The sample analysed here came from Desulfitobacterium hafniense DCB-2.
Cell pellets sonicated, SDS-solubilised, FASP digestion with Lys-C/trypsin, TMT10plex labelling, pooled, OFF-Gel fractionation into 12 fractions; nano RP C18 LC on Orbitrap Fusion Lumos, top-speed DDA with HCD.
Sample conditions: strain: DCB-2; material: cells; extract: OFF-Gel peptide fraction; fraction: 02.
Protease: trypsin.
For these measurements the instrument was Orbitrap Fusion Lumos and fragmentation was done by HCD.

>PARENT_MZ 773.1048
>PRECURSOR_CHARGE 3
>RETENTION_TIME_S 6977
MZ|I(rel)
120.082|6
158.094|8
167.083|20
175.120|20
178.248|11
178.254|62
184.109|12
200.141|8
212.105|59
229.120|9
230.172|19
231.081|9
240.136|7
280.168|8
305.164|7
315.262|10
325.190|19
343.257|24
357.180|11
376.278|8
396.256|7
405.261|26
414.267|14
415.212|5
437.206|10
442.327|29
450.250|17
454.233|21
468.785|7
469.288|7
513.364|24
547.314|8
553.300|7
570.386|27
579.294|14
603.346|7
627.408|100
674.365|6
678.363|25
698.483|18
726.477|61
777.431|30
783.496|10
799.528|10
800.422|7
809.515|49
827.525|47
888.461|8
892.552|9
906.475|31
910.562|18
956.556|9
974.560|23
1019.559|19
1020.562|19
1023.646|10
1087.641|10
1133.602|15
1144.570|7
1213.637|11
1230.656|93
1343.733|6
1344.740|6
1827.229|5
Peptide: [TMT6plex]-IVAGGVTM[Oxidation]LPNIEVVEQFR - 0.99
Mods: a TMT 6/10/11-plex tag on the N-terminus and oxidation on M8
Chemical formula: C101[13C]4H174N25[15N]O30S
Theoretical neutral mass: 2316.2714 Da
Precursor mass error: +9.1 ppm
Intensity explained: 78%
Cleavages seen: 17 of 18
Protein match: Hydrogen:quinone oxidoreductase (Dhaf_2742, B8FWF6)
Position in protein: 201-219
Species: Desulfitobacterium hafniense
Cleavage: one end was not made by the enzyme
Residues whose order the peaks leave open: Q17-F18
Annotated peaks: b5 627.408 | y10 1230.656 | b6 726.477 | int. PN 212.105 | b7-H2O 809.515 | b7 827.525 | y7 906.475 | y6 777.431 | b2 442.327 | b4 570.386 | y5 678.363 | b1 343.257 | b3 513.364 | b8 974.560 | int. PNIE 454.233 | y1 175.120 | y8 isotope 1020.562 | int. LPN 325.190 | y8 1019.559 | cleaved tag 230.172 | b8-CH4SO 910.562 | a6 698.483 | y3 450.250 | y9 1133.602 | y4 579.294 | int. PN-CO 184.109 | int. NIE 357.180 | y10-NH3 1213.637 | b9-CH4SO 1023.646 | a7 799.528 | b9 1087.641 | a1 315.262 | int. EV 229.120 | b8-H2O 956.556 | y7-H2O 888.461 | y1-NH3 158.094 | int. PNIEV 553.300 | y2-NH3 305.164 | Imm-F 120.082 | y11 isotope 1344.740 | y11 1343.733